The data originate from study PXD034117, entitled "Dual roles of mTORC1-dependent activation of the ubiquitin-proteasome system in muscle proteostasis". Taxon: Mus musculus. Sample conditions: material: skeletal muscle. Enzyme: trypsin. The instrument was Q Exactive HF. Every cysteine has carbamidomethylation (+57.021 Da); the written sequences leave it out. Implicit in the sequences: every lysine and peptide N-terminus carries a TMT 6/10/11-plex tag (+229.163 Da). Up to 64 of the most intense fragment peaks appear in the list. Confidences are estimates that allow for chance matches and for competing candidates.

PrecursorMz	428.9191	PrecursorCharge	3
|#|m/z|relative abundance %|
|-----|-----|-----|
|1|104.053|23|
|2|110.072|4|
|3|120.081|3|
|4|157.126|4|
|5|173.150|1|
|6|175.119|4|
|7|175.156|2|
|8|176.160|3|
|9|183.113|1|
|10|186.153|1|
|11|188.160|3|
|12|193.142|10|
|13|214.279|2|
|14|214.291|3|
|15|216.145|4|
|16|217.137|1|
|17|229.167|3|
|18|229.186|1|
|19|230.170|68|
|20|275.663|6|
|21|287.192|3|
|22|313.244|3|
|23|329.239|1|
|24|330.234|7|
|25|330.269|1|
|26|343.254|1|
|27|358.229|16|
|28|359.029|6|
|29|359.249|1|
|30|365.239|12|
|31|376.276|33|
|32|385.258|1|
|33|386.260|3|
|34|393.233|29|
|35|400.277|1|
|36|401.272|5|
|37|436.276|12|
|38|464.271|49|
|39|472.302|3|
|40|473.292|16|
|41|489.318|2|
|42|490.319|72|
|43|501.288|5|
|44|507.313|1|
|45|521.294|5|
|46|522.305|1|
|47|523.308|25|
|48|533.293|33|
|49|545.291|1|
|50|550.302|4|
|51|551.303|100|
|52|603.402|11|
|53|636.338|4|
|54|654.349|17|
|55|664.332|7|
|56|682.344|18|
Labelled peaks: 104.053 -> immonium M; 230.170 -> whole tag; 359.249 -> y1-NH3; 365.239 -> a1; 376.276 -> y1; 393.233 -> b1; 436.276 -> a2; 464.271 -> b2; 473.292 -> y2-NH3; 490.319 -> y2; 523.308 -> a3; 533.293 -> b3-H2O; 551.303 -> b3; 603.402 -> y3; 654.349 -> a4; 664.332 -> b4-H2O; 682.344 -> b4
Plausible peptides:
* YASMINK: very strong
Elemental formula: C52[13C]8H99N11[15N]2O15S
Theoretical neutral mass: 1283.7313 Da
Error: +3.2 ppm
Share of listed intensity explained: 80%
Bond coverage: 6 of 6
Source protein: NADH dehydrogenase [ubiquinone] 1 alpha subcomplex subunit 3 (Ndufa3, Q9CQ91)
Taxon: Mus musculus
Order taken from the database: none